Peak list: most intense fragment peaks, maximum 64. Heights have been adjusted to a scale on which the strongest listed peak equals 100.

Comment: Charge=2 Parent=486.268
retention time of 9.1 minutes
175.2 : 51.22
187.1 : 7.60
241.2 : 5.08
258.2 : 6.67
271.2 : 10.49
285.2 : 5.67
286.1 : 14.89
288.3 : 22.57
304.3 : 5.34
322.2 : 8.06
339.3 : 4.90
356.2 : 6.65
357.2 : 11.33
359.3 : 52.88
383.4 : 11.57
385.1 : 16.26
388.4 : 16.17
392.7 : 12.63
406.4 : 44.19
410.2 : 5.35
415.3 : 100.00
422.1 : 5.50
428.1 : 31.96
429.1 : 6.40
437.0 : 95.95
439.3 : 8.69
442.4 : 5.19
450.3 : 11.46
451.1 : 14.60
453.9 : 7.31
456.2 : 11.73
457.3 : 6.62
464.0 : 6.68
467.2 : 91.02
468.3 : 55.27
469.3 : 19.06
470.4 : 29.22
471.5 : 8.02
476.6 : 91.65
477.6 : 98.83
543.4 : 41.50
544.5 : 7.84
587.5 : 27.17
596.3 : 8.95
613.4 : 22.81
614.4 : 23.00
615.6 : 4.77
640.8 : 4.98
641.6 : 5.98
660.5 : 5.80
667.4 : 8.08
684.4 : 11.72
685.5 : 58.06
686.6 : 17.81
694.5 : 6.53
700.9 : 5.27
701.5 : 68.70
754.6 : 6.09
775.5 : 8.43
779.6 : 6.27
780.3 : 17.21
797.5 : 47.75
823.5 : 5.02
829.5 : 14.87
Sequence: AAQNVEAIR
Posterior probability: 0.99
Other candidates: none found
Calculated monoisotopic mass: 970.5196 Da
Matched intensity: 42%
Cleavages seen: 7 of 8
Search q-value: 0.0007
Stretches of unproven order: V5-E6
Labelled peaks:
mz,ion
175.2,y1
288.3,y2
359.3,y3
587.5,y5
701.5,y6
829.5,y7
415.3,y7(2+)
451.1,y8(2+)
271.2,b3
385.1,b4
613.4,b6
684.4,b7
797.5,b8
596.3,b6-NH3
667.4,b7-NH3
779.6,b8-H2O
780.3,b8-NH3
357.2,a4
477.6,p-H2O(2+)

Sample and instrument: The sample was taken from Magallana gigas. Conditions of this sample: material: gill mitochondria. Protease for the digest: trypsin. Fragmented using CID. Fragment tolerance: 0.5 m/z.